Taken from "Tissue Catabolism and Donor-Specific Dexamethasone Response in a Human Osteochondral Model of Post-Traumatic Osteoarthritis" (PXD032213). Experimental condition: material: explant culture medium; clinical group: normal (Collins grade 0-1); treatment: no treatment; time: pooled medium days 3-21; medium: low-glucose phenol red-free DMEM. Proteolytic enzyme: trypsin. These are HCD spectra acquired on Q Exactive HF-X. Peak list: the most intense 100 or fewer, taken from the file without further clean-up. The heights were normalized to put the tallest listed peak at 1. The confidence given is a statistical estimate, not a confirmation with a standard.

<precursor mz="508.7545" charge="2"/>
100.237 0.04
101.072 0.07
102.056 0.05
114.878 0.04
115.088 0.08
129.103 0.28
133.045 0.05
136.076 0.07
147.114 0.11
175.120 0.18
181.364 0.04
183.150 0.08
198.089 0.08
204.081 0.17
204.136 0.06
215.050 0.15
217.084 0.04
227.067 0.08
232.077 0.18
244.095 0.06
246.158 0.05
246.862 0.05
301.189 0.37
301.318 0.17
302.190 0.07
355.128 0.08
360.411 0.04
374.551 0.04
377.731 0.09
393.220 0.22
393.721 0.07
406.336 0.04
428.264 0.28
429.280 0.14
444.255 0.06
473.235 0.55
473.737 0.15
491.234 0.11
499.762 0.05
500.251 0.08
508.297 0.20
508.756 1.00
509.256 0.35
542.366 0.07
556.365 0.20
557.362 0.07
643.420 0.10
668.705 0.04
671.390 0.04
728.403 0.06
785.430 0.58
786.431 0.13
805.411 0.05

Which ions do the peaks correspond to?
mz,ion
133.045,Imm-C(cam)
175.120,y1
204.081,a2
232.077,b2
393.220,y8 2+
393.721,y8 2+ isotope
428.264,y4
473.235,y9 2+
473.737,y9 2+ isotope
508.756,parent 2+
509.256,parent 2+ isotope
556.365,y5
557.362,y5 isotope
671.390,y6
728.403,y7
785.430,y8
786.431,y8 isotope

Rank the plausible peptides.
AC[Carbamidomethyl]GGDKPGVR
Confidence in the match: very strong, 99%

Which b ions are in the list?
b2.

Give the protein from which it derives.
Aggrecan core protein (ACAN, P16112), residues 642 to 651.